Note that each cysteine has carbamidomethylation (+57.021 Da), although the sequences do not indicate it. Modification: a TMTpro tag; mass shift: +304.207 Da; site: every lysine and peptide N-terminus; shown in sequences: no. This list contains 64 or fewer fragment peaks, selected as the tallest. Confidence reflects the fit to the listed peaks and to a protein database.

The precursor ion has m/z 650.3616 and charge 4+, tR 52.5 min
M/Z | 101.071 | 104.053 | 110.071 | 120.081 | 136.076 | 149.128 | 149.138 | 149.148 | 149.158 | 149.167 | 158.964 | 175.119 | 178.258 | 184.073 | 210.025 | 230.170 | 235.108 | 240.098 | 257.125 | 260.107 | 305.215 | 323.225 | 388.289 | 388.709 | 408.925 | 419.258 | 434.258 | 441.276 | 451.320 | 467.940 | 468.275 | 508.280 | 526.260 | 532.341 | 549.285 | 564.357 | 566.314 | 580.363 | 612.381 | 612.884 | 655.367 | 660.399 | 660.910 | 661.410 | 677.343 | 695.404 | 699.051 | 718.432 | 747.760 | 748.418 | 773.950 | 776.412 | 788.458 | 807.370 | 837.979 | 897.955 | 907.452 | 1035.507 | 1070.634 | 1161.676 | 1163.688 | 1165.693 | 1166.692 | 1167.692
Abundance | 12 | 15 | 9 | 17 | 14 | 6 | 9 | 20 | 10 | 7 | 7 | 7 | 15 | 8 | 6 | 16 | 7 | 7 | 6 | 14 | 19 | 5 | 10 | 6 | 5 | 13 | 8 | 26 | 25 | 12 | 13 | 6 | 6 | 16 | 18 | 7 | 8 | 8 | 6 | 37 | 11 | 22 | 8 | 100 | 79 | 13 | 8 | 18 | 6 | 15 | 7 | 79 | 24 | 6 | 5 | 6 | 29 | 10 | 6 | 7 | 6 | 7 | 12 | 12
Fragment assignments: 451.32 -> y1 +K, 695.40 -> y3 +FD(-18.01), 564.36 -> y4^2+ +K, 612.88 -> y5^2+ +P, 408.93 -> y5^3+, 661.41 -> y6^2+ +P, 441.28 -> y6^3+, 718.43 -> y7^2+ +N, 434.26 -> b1 +E, 549.29 -> b2 +D, 677.34 -> b3 +Q, 776.41 -> b4 +V, 907.45 -> b5 +M, 1035.51 -> b6 +Q, 773.95 -> y8-NH3^2+, 837.98 -> y9-NH3^2+, 748.42 -> a4, 257.13 -> QQ internal, 260.11 -> MQ internal, 101.07 -> imm Q, 104.05 -> imm M, 120.08 -> imm F, 305.22 -> tag ion
Best match: EDQVMQQNPPKFD(-18.01)K
Conf.: probable, 90%
Competing matches: none
Mods: dehydration on D13; Molecular formula: C97[13C]21H187N23[15N]6O33S; Error: +3.1 ppm; Share of listed intensity explained: 59%; Backbone bonds with an ion: 12 of 13; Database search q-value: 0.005; Neutral mass: 2597.417 Da

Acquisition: Organism: Mus musculus. Conditions of this sample: material: heart. Peptides were produced with trypsin as the protease. The measurements used Orbitrap Fusion Lumos as the mass spectrometer and HCD for fragmentation.